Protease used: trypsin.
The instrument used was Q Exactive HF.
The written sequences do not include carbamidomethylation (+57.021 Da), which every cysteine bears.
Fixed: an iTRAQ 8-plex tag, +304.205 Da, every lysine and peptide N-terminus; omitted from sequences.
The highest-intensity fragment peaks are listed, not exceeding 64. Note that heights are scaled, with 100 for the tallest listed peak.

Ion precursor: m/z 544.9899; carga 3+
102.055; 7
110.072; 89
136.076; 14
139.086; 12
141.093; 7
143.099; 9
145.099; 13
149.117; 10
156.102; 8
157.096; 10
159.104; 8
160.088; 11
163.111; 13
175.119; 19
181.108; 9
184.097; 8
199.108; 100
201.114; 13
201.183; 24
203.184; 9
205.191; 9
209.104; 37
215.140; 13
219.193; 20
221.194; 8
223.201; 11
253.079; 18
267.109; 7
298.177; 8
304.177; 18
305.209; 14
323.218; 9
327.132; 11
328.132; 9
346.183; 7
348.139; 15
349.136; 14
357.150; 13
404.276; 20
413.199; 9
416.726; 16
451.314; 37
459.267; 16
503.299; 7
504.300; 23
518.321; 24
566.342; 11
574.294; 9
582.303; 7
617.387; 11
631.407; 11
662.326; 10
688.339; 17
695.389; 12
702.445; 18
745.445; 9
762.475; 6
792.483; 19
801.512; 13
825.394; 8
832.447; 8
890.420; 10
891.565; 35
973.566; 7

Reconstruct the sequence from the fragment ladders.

A neutral mass of 1631.948 Da follows from the precursor at m/z 544.9899 with charge 3+.

y series, read from the C-terminus, beginning at water plus a proton (19.018):
y1 451.314: +432.296 = K(+304.21)
y2 566.342: +115.028 = D
y3 695.389: +129.047 = E
y4 832.447: +137.058 = H
Taking the last y ion from MH+ leaves 800.51 = residues left unassigned

b-ion series, N-terminus onward, starting at 1.007 (a proton):
b1 404.276: +403.269 = V with the terminal +304.21
b2 518.321: +114.045 = N
b3 631.407: +113.086 = L/I
b4 702.445: +71.038 = A
b5 801.512: +99.067 = V

The matched sequence, VNLAVHEDK, has a theoretical mass of 1631.946 Da. The steps do not tell L from I, so the letters chosen there are not shown by the ladders.

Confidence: 99%
Peak assignments:
  110.072 imm H
  451.314 y1
  518.321 b2
  404.276 b1
  702.445 b4
  416.726 y4^2+
  305.209 tag ion
  801.512 b5
  695.389 y3
  631.407 b3
  566.342 y2
  832.447 y4
  102.055 imm E